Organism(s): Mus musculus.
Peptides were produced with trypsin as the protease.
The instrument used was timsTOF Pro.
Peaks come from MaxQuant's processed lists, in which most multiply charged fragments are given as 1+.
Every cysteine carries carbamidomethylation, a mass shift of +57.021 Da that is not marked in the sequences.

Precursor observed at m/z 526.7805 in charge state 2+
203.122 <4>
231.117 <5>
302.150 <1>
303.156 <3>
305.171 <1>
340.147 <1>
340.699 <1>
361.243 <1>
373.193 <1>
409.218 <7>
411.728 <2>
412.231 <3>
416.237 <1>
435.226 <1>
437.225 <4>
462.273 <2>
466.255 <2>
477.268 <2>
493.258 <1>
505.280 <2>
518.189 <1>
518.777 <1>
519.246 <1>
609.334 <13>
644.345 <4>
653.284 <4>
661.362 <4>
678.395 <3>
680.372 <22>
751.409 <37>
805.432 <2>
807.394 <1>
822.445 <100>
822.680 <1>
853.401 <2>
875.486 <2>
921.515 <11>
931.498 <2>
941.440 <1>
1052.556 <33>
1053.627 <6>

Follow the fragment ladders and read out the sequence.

Neutral precursor mass: 1051.546 Da, from m/z 526.7805 at charge 2+.

y ladder as read from the C-terminus, with water plus a proton (19.018) as the base:
y? 409.218: +390.200 = an open gap
y? 609.334: +200.116 = a gap consistent with L/I + S, or T + V
y? 680.372: +71.038 = A
y? 751.409: +71.037 = A
y? 822.445: +71.036 = A
y? 921.515: +99.070 = V
The whole peptide (MH+) lies 131.04 above the last y ion, matching M

b ions: N-terminus first, starting mass one proton (1.007):
b2 231.117: +230.110 = a gap consistent with E + T, or M + V
b3 302.150: +71.033 = A
b4 373.193: +71.043 = A
b? 644.345: +271.152 = an open gap
b? 807.394: +163.049 = Y
Step from the final b ion to the whole peptide (MH+ - H2O): 227.15 = a gap consistent with A + R, or K + V

These steps get as far as MVAAA{200.116}Y{227.15}, leaving the gaps open.

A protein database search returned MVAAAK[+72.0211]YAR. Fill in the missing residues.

200.116: K[+72.0211], 200.116 by calculation
227.15: AR, 227.138 by calculation
Calculated mass 1051.548 Da; observed 1051.546 Da.

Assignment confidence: strong, 90%
Interpreted peaks:
* 409.218 = y3
* 609.334 = y4
* 305.171 = y4²⁺
* 680.372 = y5
* 751.409 = y6
* 822.445 = y7
* 411.728 = y7²⁺
* 921.515 = y8
* 231.117 = b2
* 302.150 = b3
* 373.193 = b4
* 644.345 = b6
* 807.394 = b7
* 805.432 = y7-NH3
* 203.122 = a2
* 1052.556 = precursor
* 435.226 = int AK[+72.0211]Y